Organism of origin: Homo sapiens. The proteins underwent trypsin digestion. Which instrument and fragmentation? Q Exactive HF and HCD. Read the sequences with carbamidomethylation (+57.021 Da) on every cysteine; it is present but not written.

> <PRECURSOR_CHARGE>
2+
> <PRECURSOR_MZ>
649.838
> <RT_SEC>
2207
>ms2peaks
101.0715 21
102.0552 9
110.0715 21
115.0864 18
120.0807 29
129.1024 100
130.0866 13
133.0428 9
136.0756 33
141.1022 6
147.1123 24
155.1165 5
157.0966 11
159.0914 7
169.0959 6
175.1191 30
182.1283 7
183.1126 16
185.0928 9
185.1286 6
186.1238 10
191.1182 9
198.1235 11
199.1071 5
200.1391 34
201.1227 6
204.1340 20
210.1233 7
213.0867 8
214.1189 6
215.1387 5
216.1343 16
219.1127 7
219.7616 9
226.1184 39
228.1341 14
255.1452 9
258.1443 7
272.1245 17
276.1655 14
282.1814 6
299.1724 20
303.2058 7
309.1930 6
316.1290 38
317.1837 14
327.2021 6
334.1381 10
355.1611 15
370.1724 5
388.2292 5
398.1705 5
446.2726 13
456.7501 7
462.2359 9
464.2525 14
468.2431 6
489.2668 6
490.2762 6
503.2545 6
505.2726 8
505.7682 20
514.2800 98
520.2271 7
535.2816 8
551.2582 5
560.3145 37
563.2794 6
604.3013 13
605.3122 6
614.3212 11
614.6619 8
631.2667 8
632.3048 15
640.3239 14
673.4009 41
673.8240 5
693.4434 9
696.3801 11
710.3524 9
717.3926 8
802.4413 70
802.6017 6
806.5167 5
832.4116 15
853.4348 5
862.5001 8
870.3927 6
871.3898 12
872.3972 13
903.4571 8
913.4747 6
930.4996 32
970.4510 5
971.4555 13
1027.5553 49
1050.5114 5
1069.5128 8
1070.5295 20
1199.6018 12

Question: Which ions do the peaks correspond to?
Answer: 175.1191 is y(1) | 276.1655 is y(2) | 446.2726 is y(4) | 560.3145 is y(5) | 673.4009 is y(6) | 802.4413 is y(7) | 930.4996 is y(8) | 1027.5553 is y(9) | 514.2800 is y(9)++ | 1199.6018 is y(11) | 157.0966 is b(2) | 272.1245 is b(3) | 913.4747 is y(8)-NH3 | 456.7501 is y(8)-H2O++ | 505.2726 is y(9)-H2O++ | 505.7682 is y(9)-NH3++ | 563.2794 is y(10)-NH3++ | 129.1024 is a(2) | 355.1611 is internal PQE | 468.2431 is internal PQEL | 101.0715 is imm(Q) | 102.0552 is imm(E)

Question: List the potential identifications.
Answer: VGDPQELNGITR, confident

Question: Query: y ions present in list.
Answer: y1, y2, y4, y5, y6, y7, y8, y9 and y11.